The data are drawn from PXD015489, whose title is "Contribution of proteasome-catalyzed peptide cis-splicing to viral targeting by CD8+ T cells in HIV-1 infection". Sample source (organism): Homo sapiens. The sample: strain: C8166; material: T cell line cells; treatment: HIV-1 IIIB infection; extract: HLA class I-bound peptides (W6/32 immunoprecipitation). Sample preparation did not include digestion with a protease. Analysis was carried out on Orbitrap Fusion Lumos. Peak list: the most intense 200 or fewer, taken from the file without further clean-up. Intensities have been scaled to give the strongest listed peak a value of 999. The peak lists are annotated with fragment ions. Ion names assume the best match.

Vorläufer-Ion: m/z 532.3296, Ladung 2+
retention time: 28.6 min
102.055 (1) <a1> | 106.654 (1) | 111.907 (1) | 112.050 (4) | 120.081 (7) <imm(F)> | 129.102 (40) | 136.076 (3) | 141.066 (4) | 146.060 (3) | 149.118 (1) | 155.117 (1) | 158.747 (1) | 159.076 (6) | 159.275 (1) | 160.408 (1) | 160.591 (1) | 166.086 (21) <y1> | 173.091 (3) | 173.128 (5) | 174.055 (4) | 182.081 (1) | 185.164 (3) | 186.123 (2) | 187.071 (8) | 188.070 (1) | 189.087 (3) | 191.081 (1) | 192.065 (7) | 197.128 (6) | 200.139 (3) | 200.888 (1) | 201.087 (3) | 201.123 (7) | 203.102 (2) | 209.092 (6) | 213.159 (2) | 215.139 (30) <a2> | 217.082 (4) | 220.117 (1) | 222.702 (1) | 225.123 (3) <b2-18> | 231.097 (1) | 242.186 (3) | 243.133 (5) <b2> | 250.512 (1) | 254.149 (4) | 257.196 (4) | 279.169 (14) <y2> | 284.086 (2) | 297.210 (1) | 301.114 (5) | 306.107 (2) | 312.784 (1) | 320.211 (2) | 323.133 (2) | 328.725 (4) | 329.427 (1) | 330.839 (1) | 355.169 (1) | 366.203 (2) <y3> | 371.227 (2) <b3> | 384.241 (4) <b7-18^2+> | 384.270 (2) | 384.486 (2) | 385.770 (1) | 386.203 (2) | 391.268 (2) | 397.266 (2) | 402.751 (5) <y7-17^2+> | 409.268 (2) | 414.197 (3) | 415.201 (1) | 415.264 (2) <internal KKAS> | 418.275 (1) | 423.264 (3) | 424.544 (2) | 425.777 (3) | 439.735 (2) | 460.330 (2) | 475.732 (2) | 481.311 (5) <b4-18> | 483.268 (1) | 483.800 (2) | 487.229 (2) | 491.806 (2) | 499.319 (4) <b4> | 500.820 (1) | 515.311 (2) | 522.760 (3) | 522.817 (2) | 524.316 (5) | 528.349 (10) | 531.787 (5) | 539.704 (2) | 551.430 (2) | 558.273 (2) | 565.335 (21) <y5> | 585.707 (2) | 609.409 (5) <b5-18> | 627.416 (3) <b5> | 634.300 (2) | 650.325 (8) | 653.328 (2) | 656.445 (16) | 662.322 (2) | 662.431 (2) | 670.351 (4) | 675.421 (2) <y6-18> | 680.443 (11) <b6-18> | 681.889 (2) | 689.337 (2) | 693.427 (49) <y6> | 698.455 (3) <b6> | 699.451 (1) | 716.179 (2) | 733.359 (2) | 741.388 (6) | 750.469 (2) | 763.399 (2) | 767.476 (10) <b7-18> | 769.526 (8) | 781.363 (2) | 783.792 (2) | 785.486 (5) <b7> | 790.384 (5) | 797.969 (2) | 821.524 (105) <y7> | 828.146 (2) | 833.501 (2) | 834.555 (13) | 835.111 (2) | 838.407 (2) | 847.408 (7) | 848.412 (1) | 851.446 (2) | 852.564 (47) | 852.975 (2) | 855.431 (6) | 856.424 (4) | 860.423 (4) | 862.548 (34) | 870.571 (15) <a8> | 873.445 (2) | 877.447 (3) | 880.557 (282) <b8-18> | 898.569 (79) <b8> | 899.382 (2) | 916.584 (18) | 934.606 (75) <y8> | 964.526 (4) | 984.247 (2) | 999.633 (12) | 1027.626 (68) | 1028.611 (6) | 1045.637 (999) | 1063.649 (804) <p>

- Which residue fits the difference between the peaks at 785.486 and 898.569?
  Gap 113.083: leucine or isoleucine (L/I), residue mass 113.084.

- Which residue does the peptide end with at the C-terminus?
  Phenylalanine [F].

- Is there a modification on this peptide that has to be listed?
  No modifications to list.

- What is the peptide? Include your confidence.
  - ELKKKASLF	99%